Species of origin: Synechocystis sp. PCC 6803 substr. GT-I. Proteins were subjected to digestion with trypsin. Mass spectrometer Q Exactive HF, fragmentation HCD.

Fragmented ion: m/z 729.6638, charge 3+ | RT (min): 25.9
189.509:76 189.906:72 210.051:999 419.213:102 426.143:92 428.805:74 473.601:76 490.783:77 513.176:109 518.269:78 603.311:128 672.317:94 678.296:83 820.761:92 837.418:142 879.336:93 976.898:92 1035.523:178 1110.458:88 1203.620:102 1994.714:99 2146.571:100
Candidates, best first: {"(ac)-MHDSPEASSPAPTPHPETTR": 0.90}
Elemental formula: C91H139N27O34S
Matched intensity: 34%
Bond coverage: 6 of 19
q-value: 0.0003
From protein: Mannose-6-phosphate isomerase (manA, P73377)
Organism: Synechocystis sp.
Residues the ladder does not order: M1-D3, P5-S9, P10-A11, P12-T13, P14-H15, P16-R20
Peak identities:
419.213: y7++
426.143: b3
513.176: b4
518.269: y9++
603.311: y5
837.418: y7
879.336: b8-H2O
1035.523: y9
1203.620: y11